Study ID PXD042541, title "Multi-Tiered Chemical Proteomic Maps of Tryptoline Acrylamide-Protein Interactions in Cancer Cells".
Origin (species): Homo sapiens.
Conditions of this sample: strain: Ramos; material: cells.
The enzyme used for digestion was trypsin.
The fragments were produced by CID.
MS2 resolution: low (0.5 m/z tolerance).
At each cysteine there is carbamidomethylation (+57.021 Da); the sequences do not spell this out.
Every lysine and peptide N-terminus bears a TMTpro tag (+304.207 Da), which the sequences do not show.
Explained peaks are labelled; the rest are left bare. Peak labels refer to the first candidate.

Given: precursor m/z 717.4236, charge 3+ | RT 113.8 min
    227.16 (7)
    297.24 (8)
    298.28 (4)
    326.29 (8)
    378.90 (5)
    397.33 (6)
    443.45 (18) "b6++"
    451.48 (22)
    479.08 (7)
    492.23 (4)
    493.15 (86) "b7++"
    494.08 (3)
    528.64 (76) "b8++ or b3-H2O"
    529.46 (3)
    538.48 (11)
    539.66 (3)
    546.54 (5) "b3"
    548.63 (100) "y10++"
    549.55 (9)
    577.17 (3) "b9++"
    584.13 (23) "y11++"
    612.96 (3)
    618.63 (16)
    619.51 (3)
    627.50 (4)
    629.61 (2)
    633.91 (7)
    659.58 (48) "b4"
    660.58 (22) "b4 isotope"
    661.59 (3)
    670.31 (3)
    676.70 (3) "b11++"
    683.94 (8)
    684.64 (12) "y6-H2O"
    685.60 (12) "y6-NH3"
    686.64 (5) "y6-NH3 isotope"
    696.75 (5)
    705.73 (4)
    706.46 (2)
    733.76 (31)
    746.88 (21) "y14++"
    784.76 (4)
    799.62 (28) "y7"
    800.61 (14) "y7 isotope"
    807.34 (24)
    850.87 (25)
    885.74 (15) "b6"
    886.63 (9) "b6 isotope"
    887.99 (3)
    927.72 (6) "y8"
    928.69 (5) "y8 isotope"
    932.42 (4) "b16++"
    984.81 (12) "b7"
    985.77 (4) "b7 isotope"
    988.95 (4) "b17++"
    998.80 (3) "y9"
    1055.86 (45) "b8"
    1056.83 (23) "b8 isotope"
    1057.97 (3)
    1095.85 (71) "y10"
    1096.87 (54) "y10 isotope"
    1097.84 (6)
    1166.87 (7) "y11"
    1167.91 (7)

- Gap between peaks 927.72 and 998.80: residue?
  The difference is 71.08, which corresponds to alanine (A), residue mass 71.04.

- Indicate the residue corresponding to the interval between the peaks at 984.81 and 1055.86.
  A residue mass of 71.04, that of alanine (A), matches the observed gap of 71.05.

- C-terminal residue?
  Arginine, symbol R.

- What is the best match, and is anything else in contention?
  AVALPEVAPAQPLTEALR
Estimated probability: 99%

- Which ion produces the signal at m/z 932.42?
  Identity of m/z 932.42: b16++ - the first 16 residues (AVALPEVAPAQPLTEA), charge 2+.

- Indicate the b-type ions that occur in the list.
  b3, b4, b6, b7, b8, b9, b11, b16 and b17.

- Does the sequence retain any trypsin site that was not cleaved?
  Zero.

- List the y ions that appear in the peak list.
  y7, y8, y9, y10, y11 and y14.